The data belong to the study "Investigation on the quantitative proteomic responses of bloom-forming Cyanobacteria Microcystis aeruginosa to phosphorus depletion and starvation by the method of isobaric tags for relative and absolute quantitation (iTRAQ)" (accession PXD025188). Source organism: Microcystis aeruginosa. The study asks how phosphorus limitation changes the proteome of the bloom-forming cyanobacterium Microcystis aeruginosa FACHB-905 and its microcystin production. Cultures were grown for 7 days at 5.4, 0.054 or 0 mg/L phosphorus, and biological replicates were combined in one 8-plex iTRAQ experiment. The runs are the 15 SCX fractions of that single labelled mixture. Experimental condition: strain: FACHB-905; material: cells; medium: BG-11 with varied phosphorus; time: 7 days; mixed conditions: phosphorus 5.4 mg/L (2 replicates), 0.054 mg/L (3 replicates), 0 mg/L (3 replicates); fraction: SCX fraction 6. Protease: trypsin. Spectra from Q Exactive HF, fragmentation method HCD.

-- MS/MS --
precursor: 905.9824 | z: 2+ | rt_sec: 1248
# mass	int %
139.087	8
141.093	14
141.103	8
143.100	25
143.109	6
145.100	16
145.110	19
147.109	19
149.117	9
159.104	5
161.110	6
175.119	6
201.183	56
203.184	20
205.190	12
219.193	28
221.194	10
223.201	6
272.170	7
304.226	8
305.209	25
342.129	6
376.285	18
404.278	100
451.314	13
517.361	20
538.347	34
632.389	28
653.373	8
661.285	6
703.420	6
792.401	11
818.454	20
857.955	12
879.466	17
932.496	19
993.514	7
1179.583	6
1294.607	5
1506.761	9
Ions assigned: 451.314 y1 +K(+304.21); 538.347 y2 +S; 653.373 y3 +D; 879.466 y5 +PE; 993.514 y6 +N; 1179.583 y8 +AD; 1294.607 y9 +N(+0.98); 404.278 b1 +(+304.21)-V; 517.361 b2 +I; 632.389 b3 +N(+0.98); 703.420 b4 +A; 818.454 b5 +D; 932.496 b6 +N; 376.285 a1; 342.129 int(PED); 305.209 cleaved tag
Peptide call: (+304.21)-VIN(+0.98)ADNPEDSK(+304.21) (prob. 0.99)
Modifications: an iTRAQ 8-plex tag on the N-terminus, deamidation on N3 and an iTRAQ 8-plex tag on K11
Theoretical neutral mass: 1809.9570 Da
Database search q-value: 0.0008
Order not fixed by the main ion series: P7-E8